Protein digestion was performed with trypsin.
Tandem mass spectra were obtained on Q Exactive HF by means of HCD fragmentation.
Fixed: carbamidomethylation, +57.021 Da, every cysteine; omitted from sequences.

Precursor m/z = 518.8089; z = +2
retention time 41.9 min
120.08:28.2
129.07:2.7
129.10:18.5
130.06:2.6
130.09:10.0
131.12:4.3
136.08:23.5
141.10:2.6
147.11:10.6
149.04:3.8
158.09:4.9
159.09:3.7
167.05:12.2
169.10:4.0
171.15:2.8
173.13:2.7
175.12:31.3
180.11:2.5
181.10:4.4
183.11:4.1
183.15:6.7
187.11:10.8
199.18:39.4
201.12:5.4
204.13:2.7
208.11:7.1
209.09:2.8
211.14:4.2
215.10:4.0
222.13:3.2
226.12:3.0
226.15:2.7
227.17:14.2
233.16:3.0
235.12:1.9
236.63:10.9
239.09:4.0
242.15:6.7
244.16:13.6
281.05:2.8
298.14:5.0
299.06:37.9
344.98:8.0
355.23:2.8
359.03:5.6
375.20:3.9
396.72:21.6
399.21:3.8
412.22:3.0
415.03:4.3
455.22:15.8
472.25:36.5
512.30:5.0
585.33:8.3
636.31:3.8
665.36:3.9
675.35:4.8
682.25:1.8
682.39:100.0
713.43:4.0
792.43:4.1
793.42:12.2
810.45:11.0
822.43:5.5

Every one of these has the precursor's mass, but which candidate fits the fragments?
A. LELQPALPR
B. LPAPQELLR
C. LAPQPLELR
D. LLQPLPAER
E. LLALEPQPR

D fits best.

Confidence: 0.99
Annotated peaks: 141.10: int. PA-CO | 158.09: y1-NH3 | 169.10: int. PA | 175.12: y1 | 183.15: int. PL-CO | 199.18: a2 | 211.14: int. PL | 226.12: int. QP | 227.17: b2 | 236.63: y4(2+) | 242.15: int. LQ | 298.14: int. PAE | 355.23: b3 | 375.20: y3 | 396.72: y7-H2O(2+) | 455.22: y4-NH3 | 472.25: y4 | 585.33: y5 | 665.36: y6-NH3 | 682.39: y6 | 792.43: y7-H2O | 793.42: y7-NH3 | 810.45: y7